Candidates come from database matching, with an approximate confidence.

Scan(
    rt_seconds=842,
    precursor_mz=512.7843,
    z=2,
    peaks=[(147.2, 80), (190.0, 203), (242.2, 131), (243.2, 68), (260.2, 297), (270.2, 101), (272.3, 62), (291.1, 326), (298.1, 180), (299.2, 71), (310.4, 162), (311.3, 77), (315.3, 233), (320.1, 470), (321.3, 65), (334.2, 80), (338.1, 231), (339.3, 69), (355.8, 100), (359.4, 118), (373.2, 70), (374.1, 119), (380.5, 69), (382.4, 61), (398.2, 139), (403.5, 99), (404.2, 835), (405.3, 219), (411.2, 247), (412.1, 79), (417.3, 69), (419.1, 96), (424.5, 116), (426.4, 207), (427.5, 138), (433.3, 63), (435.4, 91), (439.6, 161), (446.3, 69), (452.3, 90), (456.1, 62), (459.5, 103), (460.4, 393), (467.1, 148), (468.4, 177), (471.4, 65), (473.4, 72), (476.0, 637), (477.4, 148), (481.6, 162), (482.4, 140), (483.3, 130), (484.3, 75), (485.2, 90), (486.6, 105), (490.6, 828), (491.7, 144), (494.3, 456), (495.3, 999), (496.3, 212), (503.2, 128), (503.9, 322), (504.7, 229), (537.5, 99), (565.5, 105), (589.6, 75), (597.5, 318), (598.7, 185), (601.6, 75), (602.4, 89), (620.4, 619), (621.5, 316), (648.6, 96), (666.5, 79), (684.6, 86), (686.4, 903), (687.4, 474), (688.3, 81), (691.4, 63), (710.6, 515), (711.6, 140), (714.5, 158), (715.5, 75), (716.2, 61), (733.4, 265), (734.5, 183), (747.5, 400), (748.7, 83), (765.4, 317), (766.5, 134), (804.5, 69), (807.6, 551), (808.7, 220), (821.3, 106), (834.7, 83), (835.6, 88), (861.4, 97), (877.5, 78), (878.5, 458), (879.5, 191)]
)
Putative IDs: {"(+57.02)-C(+57.02)PLHTVLK": "fairly high"}
Mods: carbamidomethylation on the N-terminus and carbamidomethylation on C1
Chemical formula: C45H77N13O12S
Error: +0.5 ppm
Matched intensity: 22%
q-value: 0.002
Precursor neutral mass: 1023.554 Da
Annotation:
807.6  y7
710.6  y6
878.5  b7
460.4  y4
503.9  precursor-H2O++
597.5  y5
765.4  b6
260.2  y2
315.3  b2
808.7  y7 iso1
879.5  b7 iso1
711.6  y6 iso1
766.5  b6 iso1
359.4  y3
355.8  y6++
147.2  y1
666.5  b5

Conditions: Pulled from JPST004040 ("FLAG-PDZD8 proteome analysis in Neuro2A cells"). This sample is of Mus musculus origin. The enzyme used for digestion was trypsin. Mass spectrometer: LTQ Orbitrap. Fragmentation method: CID. Low-resolution MS/MS; allow 0.5 m/z on fragment masses.